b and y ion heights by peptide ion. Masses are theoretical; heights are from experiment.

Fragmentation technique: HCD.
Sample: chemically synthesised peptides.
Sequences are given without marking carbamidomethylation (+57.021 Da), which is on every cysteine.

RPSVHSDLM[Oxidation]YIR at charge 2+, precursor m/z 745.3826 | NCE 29
175.119: 47% <y1>
254.161: 8% <b2>
520.253: 23% <b9++>
601.785: 22% <b10++>
658.327: 15% <b11++>
667.332: 9% <y11++>
711.386: 75% <y5>
779.379: 100% <b7>
892.464: 6% <b8>
1202.562: 8% <b10>
1315.646: 14% <b11>
1333.657: 14% <y11>

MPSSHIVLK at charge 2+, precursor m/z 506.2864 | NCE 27
147.113: 8% <y1>
229.101: 5% <b2>
260.197: 7% <y2>
305.208: 1% <y5++>
316.133: 2% <b3>
327.157: 1% <b6++>
348.724: 1% <y6++>
359.265: 3% <y3>
376.692: 2% <b7++>
392.240: 6% <y7++>
403.165: 1% <b4>
440.766: 100% <y8++>
472.349: 2% <y4>
540.224: 2% <b5>
609.408: 3% <y5>
653.308: 3% <b6>
696.440: 6% <y6>
752.376: 7% <b7>
783.472: 28% <y7>
865.460: 6% <b8>
880.525: 48% <y8>

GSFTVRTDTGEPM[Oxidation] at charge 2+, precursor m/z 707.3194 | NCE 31
145.061: 1% <b2>
166.053: 11% <y1>
263.106: 100% <y2>
292.129: 1% <b3>
393.177: 1% <b4>
576.270: 1% <b11++>
624.796: 1% <b12++>
648.346: 2% <b6>
749.394: 1% <b7>
864.421: 5% <b8>
922.393: 2% <y8>
965.469: 2% <b9>
1021.462: 1% <y9>
1022.490: 4% <b10>
1122.510: 1% <y10>
1151.533: 58% <b11>

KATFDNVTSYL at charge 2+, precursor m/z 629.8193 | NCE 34
132.102: 61% <y1>
200.139: 7% <b2>
282.145: 2% <b5++>
295.165: 100% <y2>
301.187: 9% <b3>
339.166: 9% <b6++>
382.197: 5% <y3>
388.701: 7% <b7++>
439.224: 8% <b8++>
448.255: 7% <b4>
482.740: 1% <b9++>
483.245: 3% <y4>
563.282: 18% <b5>
677.325: 65% <b6>
776.394: 44% <b7>
877.441: 16% <b8>
964.473: 36% <b9>
1127.537: 9% <b10>

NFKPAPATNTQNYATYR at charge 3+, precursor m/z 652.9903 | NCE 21
175.119: 20% <y1>
262.119: 29% <b2>
338.182: 22% <y2>
390.214: 16% <b3>
414.224: 17% <b8++>
439.230: 37% <y3>
458.220: 18% <y7++>
508.743: 23% <y8++>
510.267: 76% <y4>
521.769: 71% <b10++>
558.303: 43% <b5>
565.765: 33% <y9++>
585.799: 34% <b11++>
642.820: 37% <b12++>
673.330: 51% <y5>
724.352: 34% <b13++>
726.393: 39% <b7>
759.870: 16% <b14++>
787.373: 100% <y6>
827.441: 38% <b8>
915.432: 69% <y7>
941.484: 27% <b9>

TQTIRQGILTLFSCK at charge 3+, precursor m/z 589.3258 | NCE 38
147.113: 32% <y1>
230.114: 48% <b2>
271.126: 3% <y4++>
307.143: 85% <y2>
327.668: 2% <y5++>
331.161: 5% <b3>
393.217: 6% <b7++>
394.175: 100% <y3>
444.245: 2% <b4>
449.759: 3% <b8++>
506.301: 1% <b9++>
541.244: 85% <y4>
600.346: 6% <b5>
654.328: 44% <y5>
661.866: 5% <y11++>
718.408: 10% <y12++>
728.405: 3% <b6>
755.376: 43% <y6>
768.932: 39% <y13++>
785.426: 45% <b7>
832.961: 2% <y14++>
868.460: 22% <y7>
898.510: 32% <b8>
981.544: 2% <y8>
1011.595: 8% <b9>
1038.565: 2% <y9>
1112.642: 3% <b10>

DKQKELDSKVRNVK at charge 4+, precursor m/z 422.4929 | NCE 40
147.113: 100% <y1>
244.129: 38% <b2>
246.181: 23% <y2>
277.512: 18% <y7+++>
308.200: 21% <y5++>
315.166: 16% <b5++>
360.224: 7% <y3>
372.188: 35% <b3>
372.248: 21% <y6++>
391.215: 7% <b10+++>
415.764: 94% <y7++>
473.277: 57% <y8++>
500.283: 9% <b4>
516.325: 41% <y4>
529.819: 27% <y9++>
594.341: 16% <y10++>
615.394: 92% <y5>
629.325: 7% <b5>
743.489: 15% <y6>
830.521: 28% <y7>
945.548: 26% <y8>

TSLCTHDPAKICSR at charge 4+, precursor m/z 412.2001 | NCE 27
175.119: 3% <y1>
189.087: 15% <b2>
262.151: 3% <y2>
268.136: 5% <y4++>
277.822: 1% <y7+++>
316.164: 1% <y8+++>
332.184: 11% <y5++>
361.850: 3% <y9+++>
367.703: 5% <y6++>
395.533: 5% <y10+++>
416.229: 100% <y7++>
422.182: 24% <y3>
448.876: 32% <y11+++>
462.216: 1% <b12+++>
473.742: 11% <y8++>
486.571: 35% <y12+++>
515.582: 31% <y13+++>
535.266: 31% <y4>
542.272: 20% <y9++>
592.796: 42% <y10++>
663.361: 15% <y5>
672.811: 61% <y11++>
729.353: 1% <y12++>
734.398: 6% <y6>
831.451: 23% <y7>
946.477: 7% <y8>
1083.536: 1% <y9>

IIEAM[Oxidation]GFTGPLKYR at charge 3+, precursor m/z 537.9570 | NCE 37
175.119: 20% <y1>
227.175: 27% <b2>
338.182: 26% <y2>
338.711: 8% <y5++>
356.218: 1% <b3>
367.221: 11% <y6++>
417.745: 16% <y7++>
466.277: 19% <y3>
491.279: 7% <y8++>
519.790: 23% <y9++>
579.361: 5% <y4>
593.308: 17% <y10++>
628.826: 12% <y11++>
676.414: 33% <y5>
693.348: 8% <y12++>
733.436: 79% <y6>
749.890: 5% <y13++>
834.483: 100% <y7>
981.552: 21% <y8>
1038.573: 73% <y9>
1185.609: 2% <y10>